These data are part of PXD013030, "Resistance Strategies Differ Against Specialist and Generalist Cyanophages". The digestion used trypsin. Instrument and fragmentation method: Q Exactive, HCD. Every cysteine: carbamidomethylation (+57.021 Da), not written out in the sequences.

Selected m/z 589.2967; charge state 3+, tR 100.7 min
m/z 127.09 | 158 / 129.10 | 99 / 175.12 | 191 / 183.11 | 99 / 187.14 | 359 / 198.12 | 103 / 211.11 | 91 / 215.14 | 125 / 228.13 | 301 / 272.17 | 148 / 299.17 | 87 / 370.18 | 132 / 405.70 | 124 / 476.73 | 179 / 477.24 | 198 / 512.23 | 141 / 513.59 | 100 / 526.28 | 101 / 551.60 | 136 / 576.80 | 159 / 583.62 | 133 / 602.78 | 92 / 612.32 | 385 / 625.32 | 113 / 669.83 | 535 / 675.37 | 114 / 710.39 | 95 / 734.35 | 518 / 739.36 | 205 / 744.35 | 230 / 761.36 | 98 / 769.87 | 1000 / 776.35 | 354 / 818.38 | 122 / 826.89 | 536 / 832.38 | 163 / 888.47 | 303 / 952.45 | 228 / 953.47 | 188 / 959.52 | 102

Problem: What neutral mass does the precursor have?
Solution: 1764.868 Da; that is (m/z − 1.00728) times 3.

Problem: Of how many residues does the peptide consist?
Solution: Peptide length = 16 residues.

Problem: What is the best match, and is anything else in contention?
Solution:
1) INAEDATHNFRPAPGR	confident

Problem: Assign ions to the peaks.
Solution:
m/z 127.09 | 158 unassigned / 129.10 | 99 unassigned / 175.12 | 191 y1 / 183.11 | 99 unassigned / 187.14 | 359 unassigned / 198.12 | 103 unassigned / 211.11 | 91 b2-NH3 / 215.14 | 125 unassigned / 228.13 | 301 b2 / 272.17 | 148 unassigned / 299.17 | 87 b3 / 370.18 | 132 unassigned / 405.70 | 124 unassigned / 476.73 | 179 unassigned / 477.24 | 198 unassigned / 512.23 | 141 unassigned / 513.59 | 100 y14(3+) / 526.28 | 101 y9(2+) / 551.60 | 136 y15(3+) / 576.80 | 159 y10(2+) / 583.62 | 133 prec-NH3(3+) / 602.78 | 92 unassigned / 612.32 | 385 y11(2+) / 625.32 | 113 unassigned / 669.83 | 535 y12(2+) / 675.37 | 114 unassigned / 710.39 | 95 unassigned / 734.35 | 518 y13(2+) / 739.36 | 205 unassigned / 744.35 | 230 unassigned / 761.36 | 98 y14-NH3(2+) / 769.87 | 1000 y14(2+) / 776.35 | 354 unassigned / 818.38 | 122 y15-NH3(2+) / 826.89 | 536 y15(2+) / 832.38 | 163 unassigned / 888.47 | 303 unassigned / 952.45 | 228 unassigned / 953.47 | 188 unassigned / 959.52 | 102 unassigned